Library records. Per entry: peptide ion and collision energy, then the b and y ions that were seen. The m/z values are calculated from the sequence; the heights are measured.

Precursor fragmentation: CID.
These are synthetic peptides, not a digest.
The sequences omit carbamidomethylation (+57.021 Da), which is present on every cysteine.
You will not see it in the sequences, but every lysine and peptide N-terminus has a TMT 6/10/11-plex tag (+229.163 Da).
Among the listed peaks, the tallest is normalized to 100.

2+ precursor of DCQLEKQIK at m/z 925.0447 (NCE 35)
• 345.197: 7 "b1+"
• 376.276: 18 "y1+"
• 487.842: 8 "y4++"
• 489.360: 8 "y2+"
• 505.228: 3 "b2+"
• 552.363: 1 "y5++"
• 608.905: 3 "y6++"
• 616.839: 4 "b6++"
• 617.418: 8 "y3+"
• 633.286: 7 "b3+"
• 672.934: 2 "y7++"
• 680.868: 14 "b7++"
• 737.410: 16 "b8++"
• 746.370: 10 "b4+"
• 752.950: 100 "y8++"
• 875.413: 22 "b5+"
• 974.676: 23 "y4+"
• 1103.719: 9 "y5+"
• 1216.803: 7 "y6+"
• 1232.671: 9 "b6+"
• 1344.861: 3 "y7+"
• 1360.729: 14 "b7+"
• 1473.814: 20 "b8+"
• 1504.892: 10 "y8+"

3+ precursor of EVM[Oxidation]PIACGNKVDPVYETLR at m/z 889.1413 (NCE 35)
• 458.281: 10 "b2+"
• 837.460: 10 "b11++"
• 877.478: 100 "y7+"
• 894.973: 30 "b12++"
• 1031.054: 20 "y16++"

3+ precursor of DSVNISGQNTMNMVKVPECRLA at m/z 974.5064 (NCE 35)
• 324.660: 1 "y5++"
• 345.197: 23 "b1+"
• 359.240: 3 "y3+"
• 373.187: 1 "y6++"
• 432.229: 11 "b2+"
• 519.271: 42 "y4+"
• 531.298: 13 "b3+"
• 601.350: 10 "y8++"
• 645.341: 42 "b4+"
• 648.313: 3 "y5+"
• 650.884: 4 "y9++"
• 716.404: 12 "y10++"
• 745.366: 100 "y6+"
• 758.425: 37 "b5+"
• 773.426: 20 "y11++"
• 838.946: 8 "y12++"
• 844.435: 41 "y7+"
• 845.457: 54 "b6+"
• 889.470: 17 "y13++"
• 902.478: 22 "b7+"
• 946.491: 27 "y14++"
• 1010.521: 5 "y15++"
• 1030.537: 32 "b8+"
• 1039.031: 86 "y16++"
• 1082.547: 41 "y17++"
• 1089.077: 100 "b16++"
• 1137.603: 4 "b17++"
• 1139.089: 18 "y18++"
• 1144.580: 14 "b9+"
• 1196.111: 16 "y19++"
• 1201.693: 60 "y8+"
• 1245.627: 19 "b10+"
• 1282.140: 9 "b19++"
• 1289.161: 25 "y21++"
• 1300.761: 16 "y9+"
• 1360.190: 3 "b20++"
• 1376.668: 7 "b11+"
• 1416.732: 1 "b21++"
• 1431.801: 6 "y10+"
• 1490.711: 6 "b12+"
• 1545.844: 9 "y11+"
• 1621.751: 6 "b13+"
• 1676.885: 4 "y12+"
• 1720.820: 9 "b14+"
• 1777.932: 2 "y13+"
• 1891.975: 2 "y14+"

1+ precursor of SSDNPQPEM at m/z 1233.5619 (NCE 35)
• 376.154: 2 "y3+"
• 404.234: 2 "b2+"
• 519.261: 51 "b3+"
• 601.265: 3 "y5+"
• 633.304: 41 "b4+"
• 715.308: 4 "y6+"
• 730.357: 9 "b5+"
• 830.335: 18 "y7+"
• 858.415: 100 "b6+"
• 955.468: 3 "b7+"
• 1084.511: 36 "b8+"

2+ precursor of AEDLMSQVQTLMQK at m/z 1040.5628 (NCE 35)
• 301.207: 1 "b1+"
• 376.276: 14 "y1+"
• 430.250: 17 "b2+"
• 504.334: 26 "y2+"
• 545.277: 100 "b3+"
• 635.375: 37 "y3+"
• 658.361: 42 "b4+"
• 748.459: 21 "y4+"
• 789.401: 53 "b5+"
• 825.941: 2 "y12++"
• 849.507: 36 "y5+"
• 876.433: 18 "b6+"
• 890.463: 2 "y13++"
• 977.565: 57 "y6+"
• 1004.492: 46 "b7+"
• 1076.634: 32 "y7+"
• 1103.560: 31 "b8+"
• 1204.692: 15 "y8+"
• 1231.619: 25 "b9+"
• 1291.724: 51 "y9+"
• 1332.667: 14 "b10+"
• 1422.765: 25 "y10+"
• 1445.751: 15 "b11+"
• 1535.849: 54 "y11+"
• 1576.791: 13 "b12+"
• 1650.876: 10 "y12+"
• 1704.850: 10 "b13+"
• 1779.918: 7 "y13+"

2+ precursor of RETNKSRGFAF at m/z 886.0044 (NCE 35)
• 384.192: 2 "y3+"
• 386.271: 14 "b1+"
• 515.314: 5 "b2+"
• 544.335: 1 "b5++"
• 578.327: 1 "y8++"
• 587.851: 6 "b6++"
• 597.314: 7 "y5+"
• 616.362: 6 "b3+"
• 628.851: 5 "y9++"
• 665.901: 36 "b7++"
• 684.346: 16 "y6+"
• 693.372: 3 "y10++"
• 694.412: 8 "b8++"
• 730.405: 10 "b4+"
• 767.946: 43 "b9++"
• 803.465: 100 "b10++"
• 1041.604: 16 "y7+"
• 1087.662: 4 "b5+"
• 1155.647: 4 "y8+"
• 1174.694: 1 "b6+"
• 1256.695: 26 "y9+"
• 1385.737: 11 "y10+"

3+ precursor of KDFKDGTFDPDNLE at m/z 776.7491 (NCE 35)
• 425.265: 1 "b3++"
• 587.267: 17 "y5+"
• 603.894: 2 "b4++"
• 661.408: 34 "b5++"
• 689.919: 37 "b6++"
• 702.294: 6 "y6+"
• 740.362: 3 "y11++"
• 813.977: 3 "b8++"
• 871.490: 100 "b9++"
• 977.530: 4 "b11++"
• 1007.432: 5 "y9+"
• 1034.551: 9 "b12++"
• 1091.093: 2 "b13++"

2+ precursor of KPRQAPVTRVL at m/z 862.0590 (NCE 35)
• 387.271: 2 "y3+"
• 488.319: 2 "y4+"
• 520.322: 2 "y9++"
• 568.849: 4 "y10++"
• 587.428: 30 "b1+"
• 618.403: 5 "b7++"
• 668.927: 6 "b8++"
• 684.481: 9 "b2+"
• 746.977: 100 "b9++"
• 755.477: 18 "y7+"
• 796.512: 56 "b10++"
• 840.582: 61 "b3+"
• 883.536: 8 "y8+"
• 968.641: 4 "b4+"
• 1039.678: 7 "b5+"
• 1136.730: 12 "b6+"
• 1235.799: 3 "b7+"
• 1336.847: 2 "b8+"

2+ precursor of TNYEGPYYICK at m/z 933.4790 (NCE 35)
• 331.218: 15 "b1+"
• 376.276: 24 "y1+"
• 445.261: 19 "b2+"
• 536.306: 46 "y2+"
• 608.324: 20 "b3+"
• 629.821: 7 "y8++"
• 649.390: 31 "y3+"
• 711.352: 3 "y9++"
• 737.367: 88 "b4+"
• 768.374: 5 "y10++"
• 794.388: 34 "b5+"
• 812.454: 25 "y4+"
• 891.441: 5 "b6+"
• 975.517: 8 "y5+"
• 1054.504: 19 "b7+"
• 1072.570: 37 "y6+"
• 1129.591: 100 "y7+"
• 1217.568: 32 "b8+"
• 1258.634: 29 "y8+"
• 1330.652: 31 "b9+"
• 1421.697: 19 "y9+"
• 1490.682: 15 "b10+"
• 1535.740: 15 "y10+"

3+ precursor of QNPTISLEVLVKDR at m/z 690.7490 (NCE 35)
• 290.146: 1 "y2+"
• 324.206: 1 "y3++"
• 358.229: 5 "b1+"
• 373.740: 3 "y4++"
• 430.282: 4 "y5++"
• 472.272: 13 "b2+"
• 479.816: 16 "y6++"
• 544.337: 4 "y7++"
• 569.324: 3 "b3+"
• 600.879: 6 "y8++"
• 644.395: 6 "y9++"
• 647.404: 10 "y3+"
• 670.372: 34 "b4+"
• 700.937: 1 "y10++"
• 746.472: 6 "y4+"
• 751.461: 2 "y11++"
• 783.456: 8 "b5+"
• 799.988: 15 "y12++"
• 857.009: 22 "y13++"
• 859.556: 5 "y5+"
• 870.488: 5 "b6+"
• 891.050: 4 "b12++"
• 948.564: 100 "b13++"
• 958.625: 44 "y6+"
• 983.572: 2 "b7+"
• 1087.667: 3 "y7+"
• 1112.615: 6 "b8+"
• 1211.683: 2 "b9+"
• 1287.783: 3 "y9+"

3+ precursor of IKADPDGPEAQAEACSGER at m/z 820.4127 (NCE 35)
• 343.254: 1 "b1+"
• 386.278: 1 "b3++"
• 443.792: 100 "b4++"
• 549.832: 36 "b6++"
• 578.342: 2 "b7++"
• 608.246: 1 "y5+"
• 679.283: 3 "y6+"
• 691.390: 4 "b9++"
• 726.909: 5 "b10++"
• 787.331: 3 "y15++"
• 790.938: 6 "b11++"
• 808.325: 2 "y7+"
• 879.362: 4 "y8+"
• 880.363: 1 "y17++"
• 886.576: 5 "b4+"
• 890.978: 3 "b13++"
• 926.496: 1 "b14++"
• 1007.421: 3 "y9+"
• 1078.458: 3 "y10+"
• 1098.656: 2 "b6+"
• 1143.060: 2 "b18++"
• 1361.575: 11 "y13+"
• 1573.655: 17 "y15+"

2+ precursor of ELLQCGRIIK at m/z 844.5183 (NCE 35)
• 359.213: 24 "b1+"
• 376.276: 40 "y1+"
• 472.297: 21 "b2+"
• 488.302: 4 "y6++"
• 489.360: 13 "y2+"
• 543.800: 11 "b7++"
• 552.331: 3 "y7++"
• 585.381: 23 "b3+"
• 600.342: 7 "b8++"
• 602.444: 14 "y3+"
• 608.873: 7 "y8++"
• 656.884: 11 "b9++"
• 665.416: 100 "y9++"
• 713.440: 17 "b4+"
• 758.545: 18 "y4+"
• 815.566: 23 "y5+"
• 873.470: 6 "b5+"
• 930.492: 5 "b6+"
• 975.597: 14 "y6+"
• 1086.593: 16 "b7+"
• 1103.656: 18 "y7+"
• 1199.677: 10 "b8+"
• 1216.740: 21 "y8+"
• 1312.761: 35 "b9+"
• 1329.824: 22 "y9+"

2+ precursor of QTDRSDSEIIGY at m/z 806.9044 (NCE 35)
• 352.187: 2 "y3+"
• 358.229: 4 "b1+"
• 466.735: 32 "b6++"
• 510.251: 4 "b7++"
• 574.303: 70 "b3+"
• 628.294: 3 "y11++"
• 631.315: 81 "b9++"
• 681.345: 3 "y6+"
• 687.857: 100 "b10++"
• 716.367: 69 "b11++"
• 730.405: 2 "b4+"
• 817.437: 1 "b5+"
• 932.464: 16 "b6+"
• 1019.496: 1 "b7+"
• 1039.505: 25 "y9+"
• 1148.538: 10 "b8+"
• 1154.532: 1 "y10+"
• 1255.580: 6 "y11+"
• 1261.622: 19 "b9+"
• 1374.706: 3 "b10+"
• 1431.728: 1 "b11+"

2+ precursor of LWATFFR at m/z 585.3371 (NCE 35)
• 175.119: 10 "y1+"
• 322.187: 4 "y2+"
• 343.254: 40 "b1+"
• 469.256: 5 "y3+"
• 529.334: 25 "b2+"
• 570.303: 11 "y4+"
• 600.371: 22 "b3+"
• 641.341: 29 "y5+"
• 701.418: 46 "b4+"
• 827.420: 100 "y6+"
• 848.487: 60 "b5+"
• 995.555: 32 "b6+"